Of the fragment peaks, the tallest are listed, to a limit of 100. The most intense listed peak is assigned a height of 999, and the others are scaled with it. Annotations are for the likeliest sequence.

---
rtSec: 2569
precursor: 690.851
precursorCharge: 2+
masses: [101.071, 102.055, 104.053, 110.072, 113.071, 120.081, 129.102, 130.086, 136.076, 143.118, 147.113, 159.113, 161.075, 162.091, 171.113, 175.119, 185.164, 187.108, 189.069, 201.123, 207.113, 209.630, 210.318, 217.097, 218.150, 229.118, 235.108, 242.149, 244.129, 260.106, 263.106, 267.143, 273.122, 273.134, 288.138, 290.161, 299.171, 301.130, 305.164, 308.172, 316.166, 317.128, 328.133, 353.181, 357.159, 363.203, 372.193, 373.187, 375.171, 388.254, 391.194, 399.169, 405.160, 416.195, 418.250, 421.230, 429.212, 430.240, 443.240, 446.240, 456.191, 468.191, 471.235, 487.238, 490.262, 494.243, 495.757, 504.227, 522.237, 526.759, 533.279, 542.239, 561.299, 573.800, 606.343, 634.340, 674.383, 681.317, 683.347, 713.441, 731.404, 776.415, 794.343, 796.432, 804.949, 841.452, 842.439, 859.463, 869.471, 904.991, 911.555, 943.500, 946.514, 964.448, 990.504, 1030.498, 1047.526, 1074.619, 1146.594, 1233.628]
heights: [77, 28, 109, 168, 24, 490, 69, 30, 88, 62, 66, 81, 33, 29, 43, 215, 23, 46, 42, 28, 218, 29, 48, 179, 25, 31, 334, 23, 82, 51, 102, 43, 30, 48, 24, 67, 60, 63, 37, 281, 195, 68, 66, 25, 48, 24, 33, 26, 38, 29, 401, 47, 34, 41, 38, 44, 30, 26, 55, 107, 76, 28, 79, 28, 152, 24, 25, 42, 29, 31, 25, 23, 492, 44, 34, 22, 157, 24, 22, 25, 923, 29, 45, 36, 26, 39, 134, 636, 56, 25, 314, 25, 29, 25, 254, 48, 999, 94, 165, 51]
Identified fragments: Q immonium (101.071), E immonium (102.055), M immonium (104.053), F immonium (120.081), internal GI-CO (143.118), internal SV-CO (159.113), internal GM-CO (161.075), internal GI (171.113), y1 (175.119), internal SV (187.108), internal GM (189.069), a2 (207.113), b2-H2O (217.097), b2 (235.108), internal GIA (242.149), internal SVG (244.129), internal MQ (260.106), internal VGM (288.138), internal QGI (299.171), b3-H2O (316.166), internal GMQ (317.128), a4 (363.203), b4-H2O (373.187), internal SVGM (375.171), b4 (391.194), internal VGMQ (416.195), y8-H2O++ (421.230), y8++ (430.240), y9-NH3++ (487.238), y4 (490.262), a5 (494.243), y9++ (495.757), b5-H2O (504.227), b5 (522.237), y5 (561.299), y11++ (573.800), y6 (674.383), y7 (731.404), y8-H2O (841.452), y8-NH3 (842.439), y8 (859.463), b10 (990.504), y10-NH3 (1030.498), y10 (1047.526), y11 (1146.594), y12 (1233.628)
Shortlist:
1) FSVGMQGIAVSER (prob. 0.99)
Modified residues: none
Calculated monoisotopic mass: 1379.6867 Da
Cleavages seen: 11 of 12
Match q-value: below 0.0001
Measured neutral mass: 1379.687 Da

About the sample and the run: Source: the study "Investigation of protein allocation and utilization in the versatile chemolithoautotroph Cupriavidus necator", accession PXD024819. Species sampled: Cupriavidus necator H16. Recorded for this sample: strain: H16 (DSM 428); genome: GCA_000009285.2; material: whole cells; setting: chemostat steady state; medium: minimal medium, ammonium limitation (fructose carbon source); dilution rate: 0.25 per hour. The sample was digested using trypsin. Measured on Q Exactive HF (HCD).